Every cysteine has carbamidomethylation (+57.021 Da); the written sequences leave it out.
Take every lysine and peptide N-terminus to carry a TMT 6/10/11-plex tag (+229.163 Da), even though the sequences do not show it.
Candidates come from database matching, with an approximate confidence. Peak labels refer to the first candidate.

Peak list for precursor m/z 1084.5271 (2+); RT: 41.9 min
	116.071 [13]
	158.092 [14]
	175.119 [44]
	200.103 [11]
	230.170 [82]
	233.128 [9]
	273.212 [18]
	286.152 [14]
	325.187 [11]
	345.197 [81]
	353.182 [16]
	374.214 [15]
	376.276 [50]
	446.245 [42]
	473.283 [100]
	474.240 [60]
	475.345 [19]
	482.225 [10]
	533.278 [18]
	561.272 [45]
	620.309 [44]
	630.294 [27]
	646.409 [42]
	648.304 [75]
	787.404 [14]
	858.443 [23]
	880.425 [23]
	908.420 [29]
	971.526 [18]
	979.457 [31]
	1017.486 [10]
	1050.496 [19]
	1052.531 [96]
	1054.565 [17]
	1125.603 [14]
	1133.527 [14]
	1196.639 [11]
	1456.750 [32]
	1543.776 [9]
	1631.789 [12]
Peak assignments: 175.119 is y1 | 374.214 is y3 | 473.283 is y4 | 787.404 is y7 | 858.443 is y8 | 971.526 is y9 | 345.197 is b1 | 474.240 is b2 | 561.272 is b3 | 648.304 is b4 | 908.420 is b6 | 979.457 is b7 | 1050.496 is b8 | 158.092 is y1-NH3 | 286.152 is y2-NH3 | 1054.565 is y10-CH4SO | 1125.603 is y11-CH4SO | 1196.639 is y12-CH4SO | 1456.750 is y14-CH4SO | 1543.776 is y15-CH4SO | 630.294 is b4-H2O | 1133.527 is b9-CH4SO | 446.245 is a2 | 533.278 is a3 | 620.309 is a4 | 880.425 is a6 | 1052.531 is precursor-CH4SO++ | 200.103 is AQ internal | 230.170 is tag ion
Proposed peptide: DESSPYAAM[+15.9949]LAAQDVAQR
Estimated confidence: near certain
PTMs: oxidation on M9
Chemical formula: C88[13C]4H147N24[15N]O33S
Calculated mass: 2167.0418 Da
Mass error: -1.0 ppm
Share of listed intensity explained: 83%
Source protein: Small ribosomal subunit protein uS11 (Rps14, P62264)
Residues: 67-84

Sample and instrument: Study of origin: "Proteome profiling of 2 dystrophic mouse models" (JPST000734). Material from Mus musculus was analysed. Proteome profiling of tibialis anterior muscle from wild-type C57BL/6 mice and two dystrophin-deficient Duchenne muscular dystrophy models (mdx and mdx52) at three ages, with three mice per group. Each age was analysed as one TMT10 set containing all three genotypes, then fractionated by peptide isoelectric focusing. Cleaved with trypsin. Spectra were recorded on Q Exactive using HCD fragmentation.